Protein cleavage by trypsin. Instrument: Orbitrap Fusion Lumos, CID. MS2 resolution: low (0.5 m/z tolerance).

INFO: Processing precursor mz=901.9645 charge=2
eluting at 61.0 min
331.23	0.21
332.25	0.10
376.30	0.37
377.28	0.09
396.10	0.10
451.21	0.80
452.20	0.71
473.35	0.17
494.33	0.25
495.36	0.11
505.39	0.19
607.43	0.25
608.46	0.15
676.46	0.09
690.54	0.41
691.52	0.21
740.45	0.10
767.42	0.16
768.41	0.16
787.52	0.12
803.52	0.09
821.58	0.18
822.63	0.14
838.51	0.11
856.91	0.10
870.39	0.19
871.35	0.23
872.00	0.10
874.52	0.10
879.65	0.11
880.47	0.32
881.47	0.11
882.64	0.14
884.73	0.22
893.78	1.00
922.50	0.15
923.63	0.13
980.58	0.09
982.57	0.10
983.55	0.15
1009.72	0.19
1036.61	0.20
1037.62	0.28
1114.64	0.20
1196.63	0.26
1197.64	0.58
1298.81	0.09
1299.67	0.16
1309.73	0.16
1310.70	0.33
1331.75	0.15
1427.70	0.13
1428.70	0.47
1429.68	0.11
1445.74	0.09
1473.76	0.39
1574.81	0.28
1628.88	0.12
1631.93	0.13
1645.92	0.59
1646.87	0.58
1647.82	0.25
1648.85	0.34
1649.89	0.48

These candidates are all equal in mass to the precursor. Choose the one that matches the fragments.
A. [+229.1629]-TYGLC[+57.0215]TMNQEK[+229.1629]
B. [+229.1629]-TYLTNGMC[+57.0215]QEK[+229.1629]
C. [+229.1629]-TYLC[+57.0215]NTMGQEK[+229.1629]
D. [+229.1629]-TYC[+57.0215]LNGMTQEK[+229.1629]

C, [+229.1629]-TYLC[+57.0215]NTMGQEK[+229.1629]. Matched b and y ion counts: 7 for A, 11 for B, 16 for C and 11 for D.

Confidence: secure
Interpreted peaks:
ion	m/z
y(1)	376.30
y(2)	505.39
y(4)	690.54
y(5)	821.58
y(6)	922.50
y(7)	1036.61
y(8)	1196.63
y(9)	1309.73
b(1)	331.23
b(2)	494.33
b(3)	607.43
b(4)	767.42
b(6)	982.57
b(10)	1427.70
y(5)-H2O	803.52
y(1) iso1	377.28
y(4) iso1	691.52